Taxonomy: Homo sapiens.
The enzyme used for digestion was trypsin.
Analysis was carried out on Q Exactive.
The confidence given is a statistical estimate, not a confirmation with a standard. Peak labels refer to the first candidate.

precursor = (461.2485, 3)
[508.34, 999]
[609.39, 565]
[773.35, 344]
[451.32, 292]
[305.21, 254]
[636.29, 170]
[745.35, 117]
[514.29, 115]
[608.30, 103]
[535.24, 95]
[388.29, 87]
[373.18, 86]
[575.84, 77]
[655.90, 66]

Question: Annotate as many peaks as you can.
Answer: 451.32 is y_1 | 508.34 is y_2 | 609.39 is y_3 | 575.84 is y_7++ | 535.24 is b_4 | 636.29 is b_5 | 773.35 is b_6 | 608.30 is a_5 | 745.35 is a_6 | 305.21 is intact tag

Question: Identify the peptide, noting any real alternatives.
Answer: C[+57.0215]AFRTHTGK[+304.2071]
Confidence in the match: 0.99
Other candidates: -

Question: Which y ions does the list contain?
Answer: y1, y2, y3 and y7.

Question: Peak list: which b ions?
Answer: b4, b5 and b6.

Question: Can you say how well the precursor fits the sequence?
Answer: Compared with the calculated m/z (461.2492), the error amounts to -1.5 ppm.

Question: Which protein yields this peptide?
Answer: Fascin (FSCN1, Q16658), residues 305 to 313.